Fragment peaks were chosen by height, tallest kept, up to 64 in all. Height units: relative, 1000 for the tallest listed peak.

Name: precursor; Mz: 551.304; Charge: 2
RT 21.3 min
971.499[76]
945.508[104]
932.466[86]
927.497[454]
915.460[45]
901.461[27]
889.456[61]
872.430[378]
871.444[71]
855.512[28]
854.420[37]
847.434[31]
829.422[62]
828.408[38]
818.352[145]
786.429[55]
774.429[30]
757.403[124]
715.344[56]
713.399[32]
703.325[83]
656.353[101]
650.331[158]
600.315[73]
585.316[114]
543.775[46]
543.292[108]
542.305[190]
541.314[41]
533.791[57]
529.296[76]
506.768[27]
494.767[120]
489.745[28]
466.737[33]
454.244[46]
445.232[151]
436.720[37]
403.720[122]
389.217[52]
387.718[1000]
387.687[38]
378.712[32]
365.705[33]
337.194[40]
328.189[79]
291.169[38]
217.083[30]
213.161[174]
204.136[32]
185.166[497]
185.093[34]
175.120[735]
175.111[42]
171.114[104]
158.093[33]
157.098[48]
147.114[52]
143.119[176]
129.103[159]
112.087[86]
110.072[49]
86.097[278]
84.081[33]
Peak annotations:
Imm-L/I: 86.097
Imm-R-NH3: 112.087
y(1)-NH3: 158.093
y(1): 175.120
a(2): 185.166
b(2): 213.161
int(DT): 217.083
b(3): 328.189
y(6)²⁺: 337.194
y(7)-H2O²⁺: 378.712
y(7)²⁺: 387.718
y(3): 389.217
y(8)-NH3²⁺: 436.720
y(8)²⁺: 445.232
y(9)²⁺: 494.767
prec-H2O²⁺: 542.305
y(5)-NH3: 585.316
y(6)-NH3: 656.353
b(7): 713.399
y(7)-NH3: 757.403
y(7): 774.429
y(8)-H2O: 871.444
y(8)-NH3: 872.430
y(8): 889.456
b(9): 927.497
y(9)-NH3: 971.499
Proposed peptides:
1. LVDTAGRVDR 0.99
Mods: none
Theoretical neutral mass: 1100.5938 Da
Neutral mass: 1100.593 Da
Order taken from the database: A5-R7, V8-D9

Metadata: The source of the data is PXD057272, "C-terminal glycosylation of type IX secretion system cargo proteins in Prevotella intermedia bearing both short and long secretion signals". The material is from Prevotella intermedia ATCC 25611 = DSM 20706. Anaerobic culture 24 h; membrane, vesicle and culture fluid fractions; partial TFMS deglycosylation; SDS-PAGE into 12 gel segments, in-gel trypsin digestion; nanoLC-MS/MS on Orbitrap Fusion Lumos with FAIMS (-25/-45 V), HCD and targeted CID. Sample conditions: strain: ATCC 25611; medium: brain-heart infusion and tryptic soy broth with hemin, vitamin K and cysteine; time: 24 h growth. Digestion: trypsin. Recorded on Orbitrap Fusion Lumos.